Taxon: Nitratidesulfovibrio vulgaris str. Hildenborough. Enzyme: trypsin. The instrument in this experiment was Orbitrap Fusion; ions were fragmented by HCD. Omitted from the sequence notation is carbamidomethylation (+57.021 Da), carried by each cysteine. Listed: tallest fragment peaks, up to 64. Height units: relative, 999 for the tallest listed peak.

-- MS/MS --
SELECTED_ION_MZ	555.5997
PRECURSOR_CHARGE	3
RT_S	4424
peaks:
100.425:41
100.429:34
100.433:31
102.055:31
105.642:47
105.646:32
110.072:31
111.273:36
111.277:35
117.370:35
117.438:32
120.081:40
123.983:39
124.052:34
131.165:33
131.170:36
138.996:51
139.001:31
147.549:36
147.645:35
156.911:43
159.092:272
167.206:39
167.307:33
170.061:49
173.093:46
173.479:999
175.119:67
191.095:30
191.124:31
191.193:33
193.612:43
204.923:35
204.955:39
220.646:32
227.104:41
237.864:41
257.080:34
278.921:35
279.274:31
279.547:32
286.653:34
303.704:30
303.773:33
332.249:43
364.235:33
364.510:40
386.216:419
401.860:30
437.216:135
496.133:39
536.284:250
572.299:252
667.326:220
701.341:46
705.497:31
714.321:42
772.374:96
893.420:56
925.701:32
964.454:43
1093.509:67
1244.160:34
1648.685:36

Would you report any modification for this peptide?
Negative.

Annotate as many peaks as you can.
immonium E = 102.055, immonium H = 110.072, immonium W = 159.092, a2 = 173.093, y1 = 175.119, y3++ = 193.612, internal-PE = 227.104, y4++ = 286.653, y3 = 386.216, b4 = 437.216, b5 = 536.284, y4 = 572.299, b6 = 667.326, y5 = 701.341, y6 = 772.374, b8 = 893.420, b9 = 964.454, b10 = 1093.509

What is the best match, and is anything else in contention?
AEVHVMPEAEWPNR
Estimated probability: 99%

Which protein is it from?
LUD domain-containing protein (DVU_1781, Q72B57), residues 56 to 69.

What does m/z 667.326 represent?
That's b6 at m/z 667.326, in other words the first 6 residues (AEVHVM), charge 1+.

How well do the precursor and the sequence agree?
Calculated m/z: 555.5998; error: -0.2 ppm.